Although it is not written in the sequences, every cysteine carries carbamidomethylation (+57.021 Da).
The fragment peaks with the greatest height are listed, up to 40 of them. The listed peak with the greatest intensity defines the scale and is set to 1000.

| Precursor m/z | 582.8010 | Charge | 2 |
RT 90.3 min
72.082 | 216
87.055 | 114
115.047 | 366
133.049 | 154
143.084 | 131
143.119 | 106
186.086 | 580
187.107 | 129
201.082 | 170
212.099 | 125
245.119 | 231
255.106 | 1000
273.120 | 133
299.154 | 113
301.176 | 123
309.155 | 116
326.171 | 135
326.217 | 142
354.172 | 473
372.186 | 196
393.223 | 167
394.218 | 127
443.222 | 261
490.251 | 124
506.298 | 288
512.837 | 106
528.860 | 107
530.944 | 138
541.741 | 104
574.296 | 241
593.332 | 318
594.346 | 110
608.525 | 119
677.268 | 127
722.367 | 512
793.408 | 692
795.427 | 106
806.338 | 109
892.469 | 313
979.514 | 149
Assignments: 255.106 (b3-H2O+), 793.408 (y7+), 186.086 (b2+), 354.172 (b4-H2O+), 115.047 (b1+), 593.332 (y5+), 506.298 (y4+), 443.222 (b5+), 574.296 (p-NH3++), 245.119 (a3+), 72.082 (imm V), 372.186 (b4+), 393.223 (y3+), 979.514 (y9+), 273.120 (b3+), 187.107 (int SV), 87.055 (a1+)
Best candidate: [+43.0058]-AASVAESLFAR - very likely
Modifications: carbamylation on the N-terminus | Chemical formula: C50H81N15O17 | Precursor mass error: -5.2 ppm | Explained intensity: 62% | Cleavages seen: 8 of 10 | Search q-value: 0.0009 | Protein match: Cytochrome Fbr (hcpG, I3R3Y9) | Species: Haloferax mediterranei | Observed mass: 1163.587 Da | Order not shown by the fragments: F9-R11

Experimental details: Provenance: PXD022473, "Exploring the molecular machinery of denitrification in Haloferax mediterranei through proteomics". Sample source (organism): Haloferax mediterranei ATCC 33500. Digestion enzyme: trypsin. Method used for fragmentation: CID.